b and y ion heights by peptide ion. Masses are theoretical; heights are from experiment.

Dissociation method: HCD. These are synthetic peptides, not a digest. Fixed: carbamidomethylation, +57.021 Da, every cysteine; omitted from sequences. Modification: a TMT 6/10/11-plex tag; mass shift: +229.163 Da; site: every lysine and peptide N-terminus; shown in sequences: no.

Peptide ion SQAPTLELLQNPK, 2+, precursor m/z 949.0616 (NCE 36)
473.33:100 y2
516.30:50 b3
445.26:49 b2
956.53:37 b7
1069.61:24 b8
587.37:22 y3
317.20:19 b1
376.28:17 y1
714.40:15 b5
715.43:15 y4
827.48:14 b6
1182.69:13 b9
828.51:12 y5
1070.64:10 y7
1310.75:9 b10
1381.83:9 y10
1424.79:9 b11
941.60:7 y6
1183.72:6 y8
613.35:3 b4
1452.86:2 y11
1284.77:1 y9

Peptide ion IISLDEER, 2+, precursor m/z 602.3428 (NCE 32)
304.16:100 y2
771.48:84 b5
433.20:78 y3
175.12:62 y1
900.52:50 b6
343.25:47 b1
861.43:35 y7
456.34:26 b2
1029.57:21 b7
543.37:19 b3
748.35:16 y6
656.45:14 b4
548.23:4 y4
661.32:4 y5

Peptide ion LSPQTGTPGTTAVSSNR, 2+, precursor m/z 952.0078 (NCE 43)
343.25:100 b1
430.29:79 b2
175.12:32 y1
989.50:31 y10
914.51:18 b7
655.40:16 b4
463.23:14 y4
813.47:11 b6
1473.73:11 y15
633.33:10 y6
1147.57:10 y12
289.16:9 y2
376.19:9 y3
756.45:8 b5
562.29:7 y5
1248.62:7 y13
734.38:6 y7
1560.76:5 y16
892.45:4 y9
835.43:3 y8
1090.55:2 y11
1376.68:2 y14
495.25:1 y10²⁺
1068.59:1 b9
1169.64:1 b10
1341.72:1 b12

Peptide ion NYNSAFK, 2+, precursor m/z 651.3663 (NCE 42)
344.21:100 b1
376.28:99 y1
523.34:48 y2
708.35:48 b4
507.28:34 b2
621.32:34 b3
594.38:32 y3
681.41:28 y4
795.46:19 y5
926.46:19 b6
958.52:19 y6

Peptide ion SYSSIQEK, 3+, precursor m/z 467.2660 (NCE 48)
480.27:100 b2
376.28:72 y1
567.30:24 b3
505.32:22 y2
654.33:9 b4
633.38:7 y3

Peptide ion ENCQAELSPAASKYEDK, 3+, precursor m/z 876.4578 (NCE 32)
376.28:100 y1
733.92:64 y9²⁺
1126.55:45 b16²⁺
777.43:36 y10²⁺
961.42:36 b6
359.21:27 b1
649.87:27 y7²⁺
833.97:27 y11²⁺
1161.54:27 b8
491.30:18 y2
614.35:18 y6²⁺
761.34:18 b4
783.41:18 y4
832.38:18 b5
922.98:18 b13²⁺
1074.51:18 b7
473.26:9 b2
620.35:9 y3
633.29:9 b3
898.50:9 y12²⁺
1069.04:9 b15²⁺
1466.83:9 y9

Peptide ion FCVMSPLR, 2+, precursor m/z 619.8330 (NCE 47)
175.12:100 y1
537.27:88 b2
636.34:67 b3
767.38:29 b4
377.24:27 b1
385.26:23 y3
854.41:17 b5
472.29:10 y4
862.43:9 y7
603.33:8 y5
702.40:8 y6
288.20:4 y2

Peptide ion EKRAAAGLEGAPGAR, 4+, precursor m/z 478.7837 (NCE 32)
400.23:100 y4
481.29:71 b10³⁺
721.43:71 b10²⁺
200.62:64 y4²⁺
462.28:64 b9³⁺
504.97:49 b11³⁺
528.29:42 y6
756.95:29 b11²⁺
303.18:18 y3
628.40:18 b8²⁺
692.92:18 b9²⁺
419.27:16 b8³⁺
571.86:16 b7²⁺
657.33:15 y7
175.12:13 y1
381.57:11 b7³⁺
471.27:7 y5
556.33:7 b13³⁺
236.14:4 y5²⁺
580.01:4 b14³⁺
833.99:4 b13²⁺
291.53:2 b3³⁺
362.57:2 b6³⁺
518.64:2 y14³⁺
543.35:2 b6²⁺

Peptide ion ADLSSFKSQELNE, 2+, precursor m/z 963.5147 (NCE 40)
416.23:100 b2
301.21:24 b1
776.42:23 b10²⁺
616.35:21 b4
529.32:19 b3
703.38:19 b5
711.90:17 b9²⁺
604.36:13 b7²⁺
850.45:10 b6
647.87:9 b8²⁺
832.97:5 b11²⁺
1076.58:5 y7
262.10:2 y2
889.99:2 b12²⁺
1223.65:2 y8
1310.68:2 y9

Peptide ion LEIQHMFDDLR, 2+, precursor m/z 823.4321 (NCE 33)
288.20:100 y2
1358.66:32 b9
472.30:21 b2
713.44:21 b4
403.23:20 y3
679.83:16 b9²⁺
343.25:13 b1
585.38:12 b3
850.50:12 b5
175.12:11 y1
1243.63:11 b8
1174.57:9 y9
1303.61:9 y10
933.42:8 y7
425.75:6 b5²⁺
1061.48:6 y8
796.37:5 y6
981.54:5 b6
622.32:4 b8²⁺
491.27:3 b6²⁺
665.33:3 y5
736.38:3 b10²⁺
1471.75:3 b10
518.26:2 y4
564.81:2 b7²⁺
1128.61:2 b7

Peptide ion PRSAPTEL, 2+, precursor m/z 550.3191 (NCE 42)
484.77:100 b7²⁺
369.73:77 b5²⁺
420.25:68 b6²⁺
132.10:60 y1
321.20:57 b4²⁺
641.39:45 b4
459.24:28 y4
839.49:26 b6
968.54:21 b7
483.32:17 b2
570.36:15 b3
261.14:11 y2
362.19:4 y3

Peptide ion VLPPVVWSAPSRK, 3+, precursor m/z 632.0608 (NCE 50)
442.32:100 b2
329.24:77 b1
376.28:55 y1
735.50:13 b5
1060.61:12 y7
1159.68:9 y8
874.53:8 y6
394.25:6 y5²⁺
539.38:6 b3
678.40:6 y10²⁺
716.46:6 y4
1355.80:6 y10
787.50:5 y5

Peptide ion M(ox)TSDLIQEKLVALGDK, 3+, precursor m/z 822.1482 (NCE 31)
376.28:100 y1
1045.08:75 b15²⁺
548.32:50 y3
732.45:50 y5
817.47:50 b10²⁺
867.00:50 b11²⁺
893.07:50 y12²⁺
651.43:25 y8²⁺
661.41:25 y4
831.51:25 y6
902.52:25 b12²⁺
959.06:25 b13²⁺
994.10:25 y14²⁺
1044.62:25 y15²⁺